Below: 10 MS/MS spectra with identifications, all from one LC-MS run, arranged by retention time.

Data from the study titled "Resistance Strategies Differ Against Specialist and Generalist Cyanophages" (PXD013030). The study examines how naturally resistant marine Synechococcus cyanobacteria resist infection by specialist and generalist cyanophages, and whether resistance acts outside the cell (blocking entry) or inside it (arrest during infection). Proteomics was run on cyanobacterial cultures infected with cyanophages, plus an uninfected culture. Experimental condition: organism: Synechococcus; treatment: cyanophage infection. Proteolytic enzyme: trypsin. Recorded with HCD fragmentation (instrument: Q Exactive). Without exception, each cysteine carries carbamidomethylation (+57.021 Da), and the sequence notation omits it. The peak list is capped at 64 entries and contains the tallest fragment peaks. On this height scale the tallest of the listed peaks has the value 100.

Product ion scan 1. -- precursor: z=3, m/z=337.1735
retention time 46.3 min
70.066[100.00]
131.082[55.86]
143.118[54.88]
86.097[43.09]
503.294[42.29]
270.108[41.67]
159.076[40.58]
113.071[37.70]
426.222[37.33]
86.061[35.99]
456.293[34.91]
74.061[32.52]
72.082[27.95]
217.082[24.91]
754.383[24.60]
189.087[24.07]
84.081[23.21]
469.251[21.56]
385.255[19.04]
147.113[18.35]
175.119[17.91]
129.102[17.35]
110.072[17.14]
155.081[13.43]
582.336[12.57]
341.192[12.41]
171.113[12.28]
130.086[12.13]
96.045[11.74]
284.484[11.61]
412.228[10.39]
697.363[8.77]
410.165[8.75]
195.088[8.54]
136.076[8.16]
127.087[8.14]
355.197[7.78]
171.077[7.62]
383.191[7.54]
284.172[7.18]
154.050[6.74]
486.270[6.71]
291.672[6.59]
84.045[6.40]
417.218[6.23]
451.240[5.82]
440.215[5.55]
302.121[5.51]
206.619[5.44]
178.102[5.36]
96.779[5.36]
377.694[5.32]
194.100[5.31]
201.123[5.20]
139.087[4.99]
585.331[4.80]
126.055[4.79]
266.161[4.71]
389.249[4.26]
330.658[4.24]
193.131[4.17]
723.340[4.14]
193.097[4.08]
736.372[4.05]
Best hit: GTPGDLGAGHK - 0.99
Interpreted peaks: 147.113 y(1) | 74.061 y(1) 2+ | 284.172 y(2) | 341.192 y(3) | 412.228 y(4) | 206.619 y(4) 2+ | 469.251 y(5) | 582.336 y(6) | 291.672 y(6) 2+ | 697.363 y(7) | 754.383 y(8) | 377.694 y(8) 2+ | 426.222 y(9) 2+ | 284.484 y(9) 3+ | 159.076 b(2) | 129.102 y(1)-H2O | 130.086 y(1)-NH3 | 266.161 y(2)-H2O | 736.372 y(8)-H2O | 417.218 y(9)-H2O 2+ | 410.165 b(5)-H2O | 131.082 a(2) | 127.087 internal-PG-CO | 143.118 internal-LG-CO | 155.081 internal-PG | 171.113 internal-LG | 195.088 internal-GH | 270.108 internal-PGD | 383.191 internal-PGDL | 440.215 internal-PGDLG | 70.066 immonium P | 84.081 immonium K-NH3 | 86.097 immonium L/I | 110.072 immonium H

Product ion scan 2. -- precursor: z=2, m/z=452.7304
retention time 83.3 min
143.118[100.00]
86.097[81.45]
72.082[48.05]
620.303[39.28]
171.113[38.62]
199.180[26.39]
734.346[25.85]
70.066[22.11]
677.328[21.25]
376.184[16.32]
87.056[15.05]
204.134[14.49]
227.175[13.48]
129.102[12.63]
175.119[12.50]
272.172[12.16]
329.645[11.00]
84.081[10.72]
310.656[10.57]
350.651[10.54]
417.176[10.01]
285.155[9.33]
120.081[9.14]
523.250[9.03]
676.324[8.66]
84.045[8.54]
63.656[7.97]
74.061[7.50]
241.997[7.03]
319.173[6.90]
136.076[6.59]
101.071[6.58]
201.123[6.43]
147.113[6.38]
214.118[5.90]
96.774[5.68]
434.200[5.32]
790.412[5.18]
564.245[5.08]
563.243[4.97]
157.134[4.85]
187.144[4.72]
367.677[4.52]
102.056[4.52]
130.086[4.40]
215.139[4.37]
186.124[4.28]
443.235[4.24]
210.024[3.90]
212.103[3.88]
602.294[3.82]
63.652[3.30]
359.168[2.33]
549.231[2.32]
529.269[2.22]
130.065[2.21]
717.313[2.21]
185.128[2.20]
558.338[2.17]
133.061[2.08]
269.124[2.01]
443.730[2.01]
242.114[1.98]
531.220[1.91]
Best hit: AVNPFGDGK - 0.99
Interpreted peaks: 147.113 y(1) | 204.134 y(2) | 376.184 y(4) | 523.250 y(5) | 620.303 y(6) | 310.656 y(6) 2+ | 734.346 y(7) | 367.677 y(7) 2+ | 171.113 b(2) | 285.155 b(3) | 129.102 y(1)-H2O | 130.086 y(1)-NH3 | 186.124 y(2)-H2O | 602.294 y(6)-H2O | 717.313 y(7)-NH3 | 143.118 a(2) | 212.103 internal-NP | 214.118 internal-VN | 359.168 internal-NPF | 417.176 internal-PFGD | 70.066 immonium P | 72.082 immonium V | 84.081 immonium K-NH3 | 87.056 immonium N | 120.081 immonium F

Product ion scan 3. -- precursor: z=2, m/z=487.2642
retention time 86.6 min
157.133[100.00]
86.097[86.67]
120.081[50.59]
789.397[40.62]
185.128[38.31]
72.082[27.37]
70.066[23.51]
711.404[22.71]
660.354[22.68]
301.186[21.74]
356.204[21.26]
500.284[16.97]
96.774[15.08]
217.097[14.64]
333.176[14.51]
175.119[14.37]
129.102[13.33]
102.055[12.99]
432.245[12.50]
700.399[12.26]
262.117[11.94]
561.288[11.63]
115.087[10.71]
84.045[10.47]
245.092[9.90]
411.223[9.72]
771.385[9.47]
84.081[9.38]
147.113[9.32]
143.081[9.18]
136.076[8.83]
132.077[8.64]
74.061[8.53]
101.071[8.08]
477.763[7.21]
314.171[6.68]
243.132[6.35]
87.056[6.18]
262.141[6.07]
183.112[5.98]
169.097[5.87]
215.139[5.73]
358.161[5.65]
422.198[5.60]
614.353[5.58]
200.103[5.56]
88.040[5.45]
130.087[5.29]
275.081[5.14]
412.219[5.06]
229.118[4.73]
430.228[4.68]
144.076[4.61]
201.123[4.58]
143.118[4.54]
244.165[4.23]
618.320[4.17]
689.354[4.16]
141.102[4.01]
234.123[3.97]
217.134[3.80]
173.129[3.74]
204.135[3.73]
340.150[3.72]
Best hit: ALEVEVADK - 0.99
Interpreted peaks: 147.113 y(1) | 262.141 y(2) | 333.176 y(3) | 432.245 y(4) | 561.288 y(5) | 660.354 y(6) | 789.397 y(7) | 185.128 b(2) | 314.171 b(3) | 129.102 y(1)-H2O | 130.087 y(1)-NH3 | 771.385 y(7)-H2O | 157.133 a(2) | 201.123 internal-EV-CO | 215.139 internal-LE-CO | 229.118 internal-EV | 243.132 internal-LE | 340.150 internal-EVE-H2O | 358.161 internal-EVE | 72.082 immonium V | 84.045 immonium E-H2O | 84.081 immonium K-NH3 | 86.097 immonium L/I | 88.040 immonium D | 102.055 immonium E

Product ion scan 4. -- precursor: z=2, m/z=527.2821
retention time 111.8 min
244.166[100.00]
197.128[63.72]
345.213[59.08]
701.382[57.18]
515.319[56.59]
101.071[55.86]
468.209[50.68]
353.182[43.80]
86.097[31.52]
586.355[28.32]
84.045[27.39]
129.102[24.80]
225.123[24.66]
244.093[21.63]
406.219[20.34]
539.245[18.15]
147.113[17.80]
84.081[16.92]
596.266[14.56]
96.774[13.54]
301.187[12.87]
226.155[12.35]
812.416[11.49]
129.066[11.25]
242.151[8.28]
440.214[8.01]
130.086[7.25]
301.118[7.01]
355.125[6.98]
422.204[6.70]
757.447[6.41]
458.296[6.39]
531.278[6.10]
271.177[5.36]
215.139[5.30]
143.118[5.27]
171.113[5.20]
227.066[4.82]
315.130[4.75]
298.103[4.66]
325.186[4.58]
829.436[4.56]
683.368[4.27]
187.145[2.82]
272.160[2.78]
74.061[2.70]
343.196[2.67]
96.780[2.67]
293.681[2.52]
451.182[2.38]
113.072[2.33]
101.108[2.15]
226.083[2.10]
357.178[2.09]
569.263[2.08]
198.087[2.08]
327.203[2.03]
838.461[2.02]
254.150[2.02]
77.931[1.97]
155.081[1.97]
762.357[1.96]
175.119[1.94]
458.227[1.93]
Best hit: [-17.0265]-QIQDAGITPK - 0.99
Interpreted peaks: 147.113 y(1) | 244.166 y(2) | 345.213 y(3) | 458.296 y(4) | 515.319 y(5) | 586.355 y(6) | 293.681 y(6) 2+ | 701.382 y(7) | 829.436 y(8) | 225.123 b(2) | 353.182 b(3) | 468.209 b(4) | 539.245 b(5) | 596.266 b(6) | 129.102 y(1)-H2O | 130.086 y(1)-NH3 | 226.155 y(2)-H2O | 327.203 y(3)-H2O | 683.368 y(7)-H2O | 812.416 y(8)-NH3 | 406.219 y(8)-H2O 2+ | 451.182 b(4)-NH3 | 84.045 a(1) | 197.128 a(2) | 325.186 a(3) | 440.214 a(4) | 129.066 internal-AG | 143.118 internal-GI-CO | 171.113 internal-GI | 187.145 internal-IT-CO | 215.139 internal-IT | 242.151 internal-IQ | 244.093 internal-QD | 254.150 internal-GIT-H2O | 272.160 internal-GIT | 315.130 internal-QDA | 343.196 internal-AGIT | 357.178 internal-IQD | 74.061 immonium T | 84.081 immonium K-NH3 | 86.097 immonium L/I | 101.071 immonium Q | 101.108 immonium K

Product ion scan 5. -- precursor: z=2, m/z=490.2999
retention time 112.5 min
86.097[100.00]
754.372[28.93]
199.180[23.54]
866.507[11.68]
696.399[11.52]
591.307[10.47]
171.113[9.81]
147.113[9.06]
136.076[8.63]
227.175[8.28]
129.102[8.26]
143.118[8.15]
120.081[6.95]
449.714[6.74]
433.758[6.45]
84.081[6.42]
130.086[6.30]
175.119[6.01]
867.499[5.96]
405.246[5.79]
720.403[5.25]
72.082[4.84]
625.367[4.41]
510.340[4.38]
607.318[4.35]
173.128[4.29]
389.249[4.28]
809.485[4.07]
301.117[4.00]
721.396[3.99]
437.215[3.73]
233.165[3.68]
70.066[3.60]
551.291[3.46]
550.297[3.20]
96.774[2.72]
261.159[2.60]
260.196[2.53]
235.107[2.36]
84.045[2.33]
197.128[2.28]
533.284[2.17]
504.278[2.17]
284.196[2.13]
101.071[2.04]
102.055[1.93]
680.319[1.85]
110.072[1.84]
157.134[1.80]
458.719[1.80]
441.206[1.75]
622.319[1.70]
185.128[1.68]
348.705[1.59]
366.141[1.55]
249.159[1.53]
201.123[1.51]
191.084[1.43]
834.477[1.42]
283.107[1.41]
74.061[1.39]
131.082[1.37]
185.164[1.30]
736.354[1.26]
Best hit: LGLADHLIK - 0.99
Interpreted peaks: 147.113 y(1) | 260.196 y(2) | 510.340 y(4) | 625.367 y(5) | 696.399 y(6) | 348.705 y(6) 2+ | 809.485 y(7) | 405.246 y(7) 2+ | 866.507 y(8) | 433.758 y(8) 2+ | 171.113 b(2) | 284.196 b(3) | 607.318 b(6) | 720.403 b(7) | 129.102 y(1)-H2O | 130.086 y(1)-NH3 | 143.118 a(2) | 157.134 internal-LA-CO | 185.128 internal-LA | 199.180 internal-LI-CO | 227.175 internal-LI | 437.215 internal-LADH | 84.081 immonium K-NH3 | 86.097 immonium L/I | 110.072 immonium H

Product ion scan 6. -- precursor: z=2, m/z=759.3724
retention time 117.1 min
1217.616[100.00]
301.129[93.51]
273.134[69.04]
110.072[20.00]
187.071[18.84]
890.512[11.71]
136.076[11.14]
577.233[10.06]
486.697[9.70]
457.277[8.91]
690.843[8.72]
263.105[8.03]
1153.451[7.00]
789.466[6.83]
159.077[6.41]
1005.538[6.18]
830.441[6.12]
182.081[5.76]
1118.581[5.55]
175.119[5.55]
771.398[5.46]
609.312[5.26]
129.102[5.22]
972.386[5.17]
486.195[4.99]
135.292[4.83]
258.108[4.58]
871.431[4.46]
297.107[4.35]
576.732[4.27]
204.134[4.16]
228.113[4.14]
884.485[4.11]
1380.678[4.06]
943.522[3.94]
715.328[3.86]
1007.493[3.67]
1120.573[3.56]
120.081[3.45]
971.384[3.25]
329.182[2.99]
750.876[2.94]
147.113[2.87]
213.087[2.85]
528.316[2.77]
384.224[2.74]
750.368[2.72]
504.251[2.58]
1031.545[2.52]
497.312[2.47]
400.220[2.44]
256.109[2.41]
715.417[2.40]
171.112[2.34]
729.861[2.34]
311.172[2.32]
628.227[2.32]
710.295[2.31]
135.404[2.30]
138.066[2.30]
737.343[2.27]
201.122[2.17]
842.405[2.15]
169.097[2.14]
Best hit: HYPDDTPVAIAYR - 0.99
Interpreted peaks: 175.119 y(1) | 789.466 y(7) | 890.512 y(8) | 1005.538 y(9) | 1120.573 y(10) | 1217.616 y(11) | 609.312 y(11) 2+ | 1380.678 y(12) | 690.843 y(12) 2+ | 301.129 b(2) | 273.134 a(2) | 750.368 prec-H2O 2+ | 171.112 internal-VA | 213.087 internal-PD | 110.072 immonium H | 136.076 immonium Y | 750.876 prec-H2O 2+ isotope

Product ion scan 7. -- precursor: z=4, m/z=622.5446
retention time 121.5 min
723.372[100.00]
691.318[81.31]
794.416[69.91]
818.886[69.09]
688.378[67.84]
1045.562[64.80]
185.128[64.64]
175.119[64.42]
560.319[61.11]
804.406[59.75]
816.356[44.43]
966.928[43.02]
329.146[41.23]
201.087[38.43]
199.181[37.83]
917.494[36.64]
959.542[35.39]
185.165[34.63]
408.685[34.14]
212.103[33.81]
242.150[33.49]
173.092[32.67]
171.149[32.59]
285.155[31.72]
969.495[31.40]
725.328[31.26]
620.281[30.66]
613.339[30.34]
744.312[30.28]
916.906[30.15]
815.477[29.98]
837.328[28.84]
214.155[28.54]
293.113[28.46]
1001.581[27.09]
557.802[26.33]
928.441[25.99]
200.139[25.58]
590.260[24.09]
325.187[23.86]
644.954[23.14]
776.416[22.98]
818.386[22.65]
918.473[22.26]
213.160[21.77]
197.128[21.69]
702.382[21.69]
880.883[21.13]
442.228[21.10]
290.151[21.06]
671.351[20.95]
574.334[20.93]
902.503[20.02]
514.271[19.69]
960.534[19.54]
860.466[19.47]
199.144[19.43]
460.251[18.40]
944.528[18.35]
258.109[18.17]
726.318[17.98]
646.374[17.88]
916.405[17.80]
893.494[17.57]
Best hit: LAEAGLTAYNHNLDTSPEHYDR - 0.90
Interpreted peaks: 175.119 y(1) | 590.260 y(4) | 816.356 y(6) | 408.685 y(6) 2+ | 880.883 y(14) 2+ | 916.405 y(15) 2+ | 966.928 y(16) 2+ | 644.954 y(16) 3+ | 725.328 y(19) 3+ | 185.128 b(2) | 442.228 b(5) | 916.906 y(15) 2+ isotope

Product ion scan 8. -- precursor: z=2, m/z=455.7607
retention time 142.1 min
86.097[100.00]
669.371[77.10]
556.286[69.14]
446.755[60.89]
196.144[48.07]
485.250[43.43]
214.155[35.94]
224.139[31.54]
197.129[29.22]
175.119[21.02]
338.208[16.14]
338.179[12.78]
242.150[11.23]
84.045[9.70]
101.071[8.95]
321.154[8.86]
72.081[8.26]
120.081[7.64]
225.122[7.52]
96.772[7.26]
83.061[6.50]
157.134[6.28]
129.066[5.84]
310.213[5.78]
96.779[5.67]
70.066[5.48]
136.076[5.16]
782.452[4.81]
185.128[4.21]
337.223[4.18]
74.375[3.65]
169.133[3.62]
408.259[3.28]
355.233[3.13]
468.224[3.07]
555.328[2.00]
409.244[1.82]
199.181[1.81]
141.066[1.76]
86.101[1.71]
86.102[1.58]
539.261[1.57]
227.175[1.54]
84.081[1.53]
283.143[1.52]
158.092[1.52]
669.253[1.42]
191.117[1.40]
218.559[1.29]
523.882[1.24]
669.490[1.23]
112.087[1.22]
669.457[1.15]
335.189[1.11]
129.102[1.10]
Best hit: QLLAFYR - 0.99
Interpreted peaks: 175.119 y(1) | 338.179 y(2) | 485.250 y(3) | 556.286 y(4) | 669.371 y(5) | 335.189 y(5) 2+ | 782.452 y(6) | 242.150 b(2) | 355.233 b(3) | 158.092 y(1)-NH3 | 321.154 y(2)-NH3 | 468.224 y(3)-NH3 | 539.261 y(4)-NH3 | 224.139 b(2)-H2O | 225.122 b(2)-NH3 | 337.223 b(3)-H2O | 338.208 b(3)-NH3 | 408.259 b(4)-H2O | 409.244 b(4)-NH3 | 555.328 b(5)-H2O | 101.071 a(1) | 214.155 a(2) | 446.755 prec-H2O 2+ | 157.134 internal-LA-CO | 185.128 internal-LA | 199.181 internal-LL-CO | 227.175 internal-LL | 84.045 immonium Q-NH3 | 86.097 immonium L/I | 112.087 immonium R-NH3 | 120.081 immonium F | 136.076 immonium Y

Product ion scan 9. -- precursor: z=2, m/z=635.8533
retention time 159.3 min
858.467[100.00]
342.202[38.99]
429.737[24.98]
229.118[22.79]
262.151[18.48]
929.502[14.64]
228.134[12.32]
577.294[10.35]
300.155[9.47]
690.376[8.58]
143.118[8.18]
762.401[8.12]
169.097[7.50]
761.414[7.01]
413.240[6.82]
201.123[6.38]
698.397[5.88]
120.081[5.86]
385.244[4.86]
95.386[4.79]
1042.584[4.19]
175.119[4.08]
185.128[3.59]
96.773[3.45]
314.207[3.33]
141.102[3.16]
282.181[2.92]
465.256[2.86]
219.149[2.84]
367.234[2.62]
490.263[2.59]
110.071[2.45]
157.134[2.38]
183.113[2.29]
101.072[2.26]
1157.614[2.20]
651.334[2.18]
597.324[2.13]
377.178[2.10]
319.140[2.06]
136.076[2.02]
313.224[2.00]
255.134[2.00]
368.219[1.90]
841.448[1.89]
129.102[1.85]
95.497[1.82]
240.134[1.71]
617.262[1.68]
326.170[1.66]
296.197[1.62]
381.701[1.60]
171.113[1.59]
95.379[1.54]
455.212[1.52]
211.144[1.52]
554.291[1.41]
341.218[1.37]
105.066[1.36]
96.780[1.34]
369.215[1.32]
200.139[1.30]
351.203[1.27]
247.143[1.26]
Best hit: LDLAPALSIDSR - 0.99
Interpreted peaks: 175.119 y(1) | 262.151 y(2) | 377.178 y(3) | 490.263 y(4) | 577.294 y(5) | 690.376 y(6) | 761.414 y(7) | 858.467 y(8) | 429.737 y(8) 2+ | 929.502 y(9) | 465.256 y(9) 2+ | 1042.584 y(10) | 1157.614 y(11) | 229.118 b(2) | 342.202 b(3) | 413.240 b(4) | 841.448 y(8)-NH3 | 201.123 a(2) | 314.207 a(3) | 385.244 a(4) | 141.102 internal-AP-CO | 157.134 internal-LA-CO | 169.097 internal-AP | 185.128 internal-LA | 240.134 internal-APA | 282.181 internal-LAP | 300.155 internal-DLA | 369.215 internal-PALS | 597.324 internal-PALSID

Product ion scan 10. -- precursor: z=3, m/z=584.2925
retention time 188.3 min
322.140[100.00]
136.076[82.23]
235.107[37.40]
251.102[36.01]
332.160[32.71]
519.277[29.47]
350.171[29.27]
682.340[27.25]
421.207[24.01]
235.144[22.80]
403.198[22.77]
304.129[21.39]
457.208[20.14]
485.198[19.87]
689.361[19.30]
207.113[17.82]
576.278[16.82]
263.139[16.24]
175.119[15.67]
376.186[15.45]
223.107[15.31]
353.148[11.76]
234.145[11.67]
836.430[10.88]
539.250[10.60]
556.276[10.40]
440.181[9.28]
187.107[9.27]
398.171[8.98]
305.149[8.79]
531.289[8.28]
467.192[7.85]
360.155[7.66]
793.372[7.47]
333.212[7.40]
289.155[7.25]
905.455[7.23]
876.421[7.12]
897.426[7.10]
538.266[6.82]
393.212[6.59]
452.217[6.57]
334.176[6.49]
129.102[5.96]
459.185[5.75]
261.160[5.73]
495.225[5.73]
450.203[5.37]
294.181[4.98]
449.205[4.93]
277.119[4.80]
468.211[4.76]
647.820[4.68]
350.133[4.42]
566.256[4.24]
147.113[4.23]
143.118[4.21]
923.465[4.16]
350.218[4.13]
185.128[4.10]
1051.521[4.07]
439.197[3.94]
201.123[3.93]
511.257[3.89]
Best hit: EDLVHLFSQYGEVSK - 0.99
Interpreted peaks: 147.113 y(1) | 234.145 y(2) | 333.212 y(3) | 519.277 y(5) | 682.340 y(6) | 897.426 y(8) | 647.820 y(11) 2+ | 129.102 y(1)-H2O | 793.372 y(7)-NH3 | 576.278 b(5)-H2O | 689.361 b(6)-H2O | 836.430 b(7)-H2O | 923.465 b(8)-H2O | 1051.521 b(9)-H2O | 350.133 internal-YGE | 350.218 internal-LVH | 449.205 internal-YGEV | 136.076 immonium Y